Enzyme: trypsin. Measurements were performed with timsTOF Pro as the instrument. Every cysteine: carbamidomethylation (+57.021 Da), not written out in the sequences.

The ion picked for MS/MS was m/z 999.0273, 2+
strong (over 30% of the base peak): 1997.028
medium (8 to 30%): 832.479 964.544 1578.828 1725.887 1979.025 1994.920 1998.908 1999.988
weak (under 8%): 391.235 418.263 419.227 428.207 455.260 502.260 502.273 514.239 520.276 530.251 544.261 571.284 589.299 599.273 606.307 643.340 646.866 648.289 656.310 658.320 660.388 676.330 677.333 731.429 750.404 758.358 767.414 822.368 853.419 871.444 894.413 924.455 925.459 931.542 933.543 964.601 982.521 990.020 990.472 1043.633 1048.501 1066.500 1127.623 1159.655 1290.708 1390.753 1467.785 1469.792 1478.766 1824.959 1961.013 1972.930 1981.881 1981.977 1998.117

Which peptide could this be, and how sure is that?
* ATVFTSSGSDIVTAELTGIK (0.99)

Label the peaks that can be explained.
391.24 a4; 418.26 y4; 419.23 b4; 502.26 b5-18; 520.28 b5; 589.30 b6-18; 660.39 y6; 676.33 b7-18; 731.43 y7; 832.48 y8; 931.54 y9; 990.02 parent-18^2; 1048.50 b11-18; 1066.50 b11; 1159.66 y11; 1390.75 y14; 1578.83 y16; 1725.89 y17; 1824.96 y18

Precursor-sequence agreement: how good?
The error is +1.8 ppm relative to the theoretical m/z of 999.0255.

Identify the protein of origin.
Uncharacterized protein (LOC110530587, A0A8C7VW61, Oncorhynchus mykiss), residues 322 to 341 (not unique: other genes encoding it, 2).

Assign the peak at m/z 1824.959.
For m/z 1824.959, the assignment is y18: the last 18 residues (VFTSSGSDIVTAELTGIK), charge 1+.

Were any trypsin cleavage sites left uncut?
None were missed.